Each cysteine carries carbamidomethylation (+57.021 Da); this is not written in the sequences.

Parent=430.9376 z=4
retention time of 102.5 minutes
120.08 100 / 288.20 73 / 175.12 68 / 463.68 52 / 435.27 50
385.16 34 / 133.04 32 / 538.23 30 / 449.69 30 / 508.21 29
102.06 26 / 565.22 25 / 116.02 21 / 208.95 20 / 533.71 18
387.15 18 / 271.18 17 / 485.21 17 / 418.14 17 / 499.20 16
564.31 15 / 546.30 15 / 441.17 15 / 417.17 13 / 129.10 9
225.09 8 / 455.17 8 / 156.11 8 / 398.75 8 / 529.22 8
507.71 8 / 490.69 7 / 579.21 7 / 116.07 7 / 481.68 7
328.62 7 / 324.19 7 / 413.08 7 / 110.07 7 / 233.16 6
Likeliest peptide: CSTSPLLEACEFLR + a calcium ion in place of two protons (+37.947 Da) (site open) (40%)
Observed mass: 1719.721 Da
Marked peaks:
120.08 100 <Imm-F> / 288.20 73 <y2> / 175.12 68 <y1> / 463.68 52 <?> / 435.27 50 <y3>
385.16 34 <?> / 133.04 32 <a1> / 538.23 30 <y8 2+> / 449.69 30 <?> / 508.21 29 <?>
102.06 26 <Imm-E> / 565.22 25 <?> / 116.02 21 <?> / 208.95 20 <?> / 533.71 18 <?>
387.15 18 <?> / 271.18 17 <y2-NH3> / 485.21 17 <?> / 418.14 17 <b4-H2O> / 499.20 16 <?>
564.31 15 <y4> / 546.30 15 <y4-H2O> / 441.17 15 <?> / 417.17 13 <?> / 129.10 9 <?>
225.09 8 <?> / 455.17 8 <?> / 156.11 8 <?> / 398.75 8 <?> / 529.22 8 <y8-H2O 2+>
507.71 8 <?> / 490.69 7 <?> / 579.21 7 <?> / 116.07 7 <?> / 481.68 7 <y7 2+>
328.62 7 <?> / 324.19 7 <?> / 413.08 7 <?> / 110.07 7 <?> / 233.16 6 <?>

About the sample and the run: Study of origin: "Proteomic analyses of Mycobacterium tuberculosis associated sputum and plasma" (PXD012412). Species listed for the study: Mycobacterium tuberculosis and Homo sapiens. Proteomic survey of sputum and blood plasma from people with active tuberculosis, latent tuberculosis and healthy individuals, aiming to find biomarkers that distinguish infection outcomes. Conditions of this sample: extract: FASP tryptic digest. Proteins were cut into peptides with trypsin. Mass spectrometer Q Exactive, fragmentation HCD.